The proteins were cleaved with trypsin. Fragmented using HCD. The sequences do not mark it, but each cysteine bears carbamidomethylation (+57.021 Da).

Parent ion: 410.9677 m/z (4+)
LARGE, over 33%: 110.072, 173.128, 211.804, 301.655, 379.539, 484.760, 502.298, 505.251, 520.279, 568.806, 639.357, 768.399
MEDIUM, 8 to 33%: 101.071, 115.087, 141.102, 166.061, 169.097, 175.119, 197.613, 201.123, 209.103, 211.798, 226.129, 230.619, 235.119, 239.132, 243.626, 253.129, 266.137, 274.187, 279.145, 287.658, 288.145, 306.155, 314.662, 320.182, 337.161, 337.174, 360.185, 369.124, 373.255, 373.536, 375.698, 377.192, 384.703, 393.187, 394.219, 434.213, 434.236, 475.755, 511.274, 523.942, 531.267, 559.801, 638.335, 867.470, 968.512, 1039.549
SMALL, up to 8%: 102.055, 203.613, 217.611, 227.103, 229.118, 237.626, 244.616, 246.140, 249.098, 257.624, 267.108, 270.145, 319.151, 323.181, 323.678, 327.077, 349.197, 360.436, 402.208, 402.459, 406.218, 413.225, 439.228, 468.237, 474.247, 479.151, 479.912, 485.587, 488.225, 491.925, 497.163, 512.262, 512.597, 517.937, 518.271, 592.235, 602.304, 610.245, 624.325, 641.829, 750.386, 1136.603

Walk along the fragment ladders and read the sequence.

With a charge of 4+, the precursor at m/z 410.9677 amounts to 1639.842 Da as a neutral molecule.

Beginning at water plus a proton (19.018), read the y ions from the C-terminus:
y1 175.119: +156.101 = R
y2 274.187: +99.068 = V
y3 373.255: +99.068 = V
y4 502.298: +129.043 = E
y5 639.357: +137.059 = H
y6 768.399: +129.042 = E
y7 867.470: +99.071 = V
y8 968.512: +101.042 = T
y9 1039.549: +71.037 = A
y10 1136.603: +97.054 = P
Final y -> MH+: 504.25 = an unassigned stretch

From the N-terminus, the b series, with one proton (1.007) as its origin:
b2 169.097: +168.090 = perhaps A + P (order unknown)
b3 306.155: +137.058 = H
b4 377.192: +71.037 = A
b5 505.251: +128.059 = Q
b6 602.304: +97.053 = P

These steps get as far as (168.090 Da)HAQPATVEHEVVR, leaving the gaps open.

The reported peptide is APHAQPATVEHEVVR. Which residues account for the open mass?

AP accounts for the 168.090 gap (calc. 168.090).
The peptide's calculated mass is 1639.843 Da.

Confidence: very high
Ions assigned:
y1: 175.119
y2: 274.187
y3: 373.255
y4: 502.298
y5: 639.357
y5^2+: 320.182
y6: 768.399
y6^2+: 384.703
y7: 867.470
y7^2+: 434.236
y8: 968.512
y8^2+: 484.760
y9: 1039.549
y9^2+: 520.279
y10: 1136.603
y10^2+: 568.806
y10^3+: 379.539
y14^3+: 523.942
b2: 169.097
b3: 306.155
b4: 377.192
b5: 505.251
b5^2+: 253.129
b6: 602.304
b6^2+: 301.655
b7^2+: 337.174
y6-H2O: 750.386
y6-H2O^2+: 375.698
y8-H2O^2+: 475.755
y9-H2O^2+: 511.274
y10-H2O^2+: 559.801
y11-NH3^2+: 624.325
b3-H2O: 288.145
b5-NH3: 488.225
b5-NH3^2+: 244.616
a2: 141.102
a4: 349.197
internal-TV-CO: 173.128
internal-TV: 201.123
internal-HA: 209.103
internal-VE: 229.118
internal-PH: 235.119
internal-EH-H2O: 249.098
internal-EH: 267.108
internal-PAT: 270.145
internal-HAQ: 337.161
internal-PHAQ: 434.213
internal-PHAQP: 531.267
Q immonium: 101.071
E immonium: 102.055
H immonium: 110.072